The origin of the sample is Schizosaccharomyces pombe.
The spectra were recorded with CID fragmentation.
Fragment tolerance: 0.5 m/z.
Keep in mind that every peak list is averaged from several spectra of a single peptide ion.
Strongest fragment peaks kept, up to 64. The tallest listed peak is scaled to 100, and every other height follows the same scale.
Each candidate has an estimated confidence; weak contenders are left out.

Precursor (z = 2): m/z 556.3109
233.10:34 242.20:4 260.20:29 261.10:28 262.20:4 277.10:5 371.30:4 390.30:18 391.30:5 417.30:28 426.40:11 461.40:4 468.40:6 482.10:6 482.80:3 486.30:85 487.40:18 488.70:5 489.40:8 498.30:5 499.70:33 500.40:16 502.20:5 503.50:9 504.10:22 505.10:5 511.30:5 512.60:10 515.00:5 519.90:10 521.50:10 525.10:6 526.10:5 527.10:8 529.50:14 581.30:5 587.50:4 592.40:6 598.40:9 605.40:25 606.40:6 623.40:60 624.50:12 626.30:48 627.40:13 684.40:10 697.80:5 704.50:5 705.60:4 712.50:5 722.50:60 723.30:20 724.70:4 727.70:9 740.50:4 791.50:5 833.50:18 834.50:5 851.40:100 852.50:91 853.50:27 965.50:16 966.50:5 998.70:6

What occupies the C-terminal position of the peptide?
K = lysine.

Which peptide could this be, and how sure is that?
#1 LFEVHPELK, 99%

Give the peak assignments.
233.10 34 a2
242.20 4 y2-H2O
260.20 29 y2
261.10 28 ?
262.20 4 ?
277.10 5 ?
371.30 4 y3-H2O
390.30 18 b3
391.30 5 b3 13C
417.30 28 ?
426.40 11 y7²⁺
461.40 4 ?
468.40 6 y4-H2O
482.10 6 ?
482.80 3 ?
486.30 85 y4
487.40 18 y4 13C
488.70 5 ?
489.40 8 b4
498.30 5 ?
499.70 33 y8²⁺
500.40 16 ?
502.20 5 ?
503.50 9 ?
504.10 22 ?
505.10 5 ?
511.30 5 ?
512.60 10 ?
515.00 5 ?
519.90 10 ?
521.50 10 ?
525.10 6 ?
526.10 5 ?
527.10 8 ?
529.50 14 ?
581.30 5 ?
587.50 4 ?
592.40 6 ?
598.40 9 ?
605.40 25 y5-H2O
606.40 6 ?
623.40 60 y5
624.50 12 y5 13C
626.30 48 b5
627.40 13 b5 13C
684.40 10 ?
697.80 5 ?
704.50 5 y6-H2O
705.60 4 ?
712.50 5 ?
722.50 60 y6
723.30 20 ?
724.70 4 ?
727.70 9 ?
740.50 4 ?
791.50 5 ?
833.50 18 y7-H2O
834.50 5 ?
851.40 100 y7
852.50 91 ?
853.50 27 ?
965.50 16 b8
966.50 5 b8 13C
998.70 6 y8

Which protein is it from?
NADP-specific glutamate dehydrogenase (gdh1, P78804), residues 25 to 33.

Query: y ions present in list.
y2, y4, y5, y6, y7 and y8.